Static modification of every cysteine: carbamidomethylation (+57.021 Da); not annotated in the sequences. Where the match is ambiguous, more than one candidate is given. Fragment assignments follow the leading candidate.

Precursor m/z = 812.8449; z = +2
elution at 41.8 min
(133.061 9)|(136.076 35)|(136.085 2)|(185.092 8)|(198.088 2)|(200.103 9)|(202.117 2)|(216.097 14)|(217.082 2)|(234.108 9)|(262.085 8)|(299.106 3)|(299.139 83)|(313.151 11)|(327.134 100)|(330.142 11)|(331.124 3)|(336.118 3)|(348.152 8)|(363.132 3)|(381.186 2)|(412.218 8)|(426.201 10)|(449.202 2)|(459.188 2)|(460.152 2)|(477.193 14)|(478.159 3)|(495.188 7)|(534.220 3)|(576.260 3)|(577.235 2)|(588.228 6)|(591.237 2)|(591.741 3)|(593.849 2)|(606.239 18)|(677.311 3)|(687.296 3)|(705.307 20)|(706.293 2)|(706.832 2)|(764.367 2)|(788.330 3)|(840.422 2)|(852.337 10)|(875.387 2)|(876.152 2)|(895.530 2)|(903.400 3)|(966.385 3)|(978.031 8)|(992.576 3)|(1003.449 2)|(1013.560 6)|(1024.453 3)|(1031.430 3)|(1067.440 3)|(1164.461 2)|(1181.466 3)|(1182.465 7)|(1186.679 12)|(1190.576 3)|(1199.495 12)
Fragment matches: y1+ at 133.061, y2+ at 234.108, y3+ at 348.152, y4+ at 495.188, y7+ at 852.337, y10+ at 1199.495, b2+ at 327.134, b3+ at 426.201, b8+ at 1031.430, y2-H2O+ at 216.097, y2-NH3+ at 217.082, y3-H2O+ at 330.142, y3-NH3+ at 331.124, y4-NH3+ at 478.159, y5-NH3+ at 577.235, y10-H2O+ at 1181.466, y10-NH3+ at 1182.465, a2+ at 299.139, PS internal at 185.092, M[Oxidation]N internal at 262.085, M[Oxidation]NT internal at 363.132, PSYEE internal at 606.239, PSYEEV internal at 705.307, imm Y at 136.076
Peptide: YYVPSYEEVM[Oxidation]NTN
Estimated confidence: 99%
Not ruled out: nothing close
Modifications: oxidation on M10
Theoretical neutral mass: 1623.6763 Da
From protein: Transmembrane protein 51 (TMEM51, Q9NW97)
Organism: Homo sapiens
Neutral mass: 1623.675 Da
Order not fixed by the main ion series: P4-Y6

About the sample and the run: The sample was obtained from Homo sapiens. Fragmentation type: HCD.